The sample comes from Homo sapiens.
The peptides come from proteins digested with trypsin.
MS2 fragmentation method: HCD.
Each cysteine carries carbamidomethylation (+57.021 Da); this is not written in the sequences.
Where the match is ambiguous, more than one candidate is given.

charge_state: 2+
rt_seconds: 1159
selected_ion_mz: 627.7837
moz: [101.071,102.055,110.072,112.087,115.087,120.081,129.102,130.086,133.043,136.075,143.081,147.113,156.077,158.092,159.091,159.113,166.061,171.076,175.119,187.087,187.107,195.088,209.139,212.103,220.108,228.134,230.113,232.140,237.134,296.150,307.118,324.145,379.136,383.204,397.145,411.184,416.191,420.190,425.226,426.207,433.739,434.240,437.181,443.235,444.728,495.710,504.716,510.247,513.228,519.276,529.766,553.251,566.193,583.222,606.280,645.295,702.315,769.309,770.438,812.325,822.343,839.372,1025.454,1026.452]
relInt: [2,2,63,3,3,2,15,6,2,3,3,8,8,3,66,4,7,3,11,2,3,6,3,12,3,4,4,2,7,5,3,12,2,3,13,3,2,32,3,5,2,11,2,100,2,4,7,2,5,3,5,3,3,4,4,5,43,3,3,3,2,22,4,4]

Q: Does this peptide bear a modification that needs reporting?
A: Yes, specifically carbamylation on the N-terminus.

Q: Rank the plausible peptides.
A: (carb)-SVWHGSDPNGR
Posterior probability: 99%
Competing matches: none in contention

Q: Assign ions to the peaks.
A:
110.072 immonium H
112.087 immonium R-NH3
158.092 y1-NH3
159.091 immonium W
175.119 y1
195.088 int(HG)
212.103 b2-H2O
230.113 b2
232.140 y2
296.150 int(WH-CO)
324.145 int(WH)
397.145 int(HGSD)
411.184 y8-H2O^2
416.191 b3
420.190 y8^2
425.226 y4-H2O
426.207 y4-NH3
443.235 y4
504.716 y9-NH3^2
513.228 y9^2
553.251 b4
645.295 y6
702.315 y7
812.325 b7
822.343 y8-NH3
839.372 y8
1025.454 y9
1026.452 y9 iso1

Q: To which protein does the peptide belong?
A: Collagen alpha-1(XVIII) chain (COL18A1, P39060), residues 1689 to 1699.

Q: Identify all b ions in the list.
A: b2, b3, b4 and b7.

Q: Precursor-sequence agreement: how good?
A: The computed m/z is 627.7841; the error is therefore -0.7 ppm.

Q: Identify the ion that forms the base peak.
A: The ion observed at m/z 443.235 is y4. It represents the last 4 residues (PNGR), charge 1+.